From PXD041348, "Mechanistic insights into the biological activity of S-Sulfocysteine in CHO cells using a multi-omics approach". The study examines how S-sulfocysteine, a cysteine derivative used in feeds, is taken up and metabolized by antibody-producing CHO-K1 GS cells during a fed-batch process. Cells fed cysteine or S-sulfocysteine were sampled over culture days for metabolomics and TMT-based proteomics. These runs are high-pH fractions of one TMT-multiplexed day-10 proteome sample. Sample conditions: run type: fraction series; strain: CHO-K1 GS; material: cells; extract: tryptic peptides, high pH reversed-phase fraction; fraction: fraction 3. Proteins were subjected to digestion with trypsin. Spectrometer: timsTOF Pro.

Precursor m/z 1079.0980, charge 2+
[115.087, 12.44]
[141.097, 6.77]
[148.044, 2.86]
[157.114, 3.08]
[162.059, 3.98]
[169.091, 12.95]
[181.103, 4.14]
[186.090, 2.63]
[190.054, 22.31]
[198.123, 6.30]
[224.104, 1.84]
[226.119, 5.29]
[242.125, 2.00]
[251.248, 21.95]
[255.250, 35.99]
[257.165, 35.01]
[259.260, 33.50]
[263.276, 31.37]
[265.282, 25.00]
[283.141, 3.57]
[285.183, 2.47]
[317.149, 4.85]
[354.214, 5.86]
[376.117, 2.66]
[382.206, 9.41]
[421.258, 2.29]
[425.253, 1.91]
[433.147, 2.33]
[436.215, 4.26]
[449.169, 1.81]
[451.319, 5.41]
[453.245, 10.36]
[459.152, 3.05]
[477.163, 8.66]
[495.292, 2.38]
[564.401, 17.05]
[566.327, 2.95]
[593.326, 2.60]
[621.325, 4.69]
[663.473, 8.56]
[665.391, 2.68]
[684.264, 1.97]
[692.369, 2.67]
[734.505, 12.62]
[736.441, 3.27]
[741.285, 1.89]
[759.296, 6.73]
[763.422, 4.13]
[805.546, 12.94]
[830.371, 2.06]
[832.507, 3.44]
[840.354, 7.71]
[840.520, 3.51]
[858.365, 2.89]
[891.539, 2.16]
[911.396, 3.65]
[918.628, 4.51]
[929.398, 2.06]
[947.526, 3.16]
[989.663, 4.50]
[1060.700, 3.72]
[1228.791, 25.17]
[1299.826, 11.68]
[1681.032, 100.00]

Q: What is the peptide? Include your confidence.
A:
* [Acetyl]-M[Oxidation]EGTPQGVAPAAALAAVLK[TMTpro] (near certain, 99%)

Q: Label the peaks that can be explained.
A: 451.319 -> y1, 564.401 -> y2, 663.473 -> y3, 734.505 -> y4, 805.546 -> y5, 918.628 -> y6, 989.663 -> y7, 1060.700 -> y8, 1228.791 -> y10, 1299.826 -> y11, 1681.032 -> y15, 891.539 -> y16²⁺, 190.054 -> b1, 376.117 -> b3, 477.163 -> b4, 759.296 -> b7, 858.365 -> b8, 929.398 -> b9, 832.507 -> y15-NH3²⁺, 459.152 -> b4-H2O, 684.264 -> b6-H2O, 741.285 -> b7-H2O, 840.354 -> b8-H2O, 911.396 -> b9-H2O, 162.059 -> a1, 449.169 -> a4, 830.371 -> a8, 198.123 -> internal PQ-CO, 226.119 -> internal PQ, 283.141 -> internal PQG, 382.206 -> internal PQGV, 453.245 -> internal PQGVA, 495.292 -> internal PAAALA

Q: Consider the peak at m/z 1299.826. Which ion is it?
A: Identity of m/z 1299.826: y11 - the last 11 residues (APAAALAAVLK), charge 1+.

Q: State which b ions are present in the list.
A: b1, b3, b4, b7, b8 and b9.

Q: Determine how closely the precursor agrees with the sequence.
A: Compared with the calculated m/z (1079.0991), the error amounts to -1.0 ppm.

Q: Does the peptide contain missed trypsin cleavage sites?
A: Zero.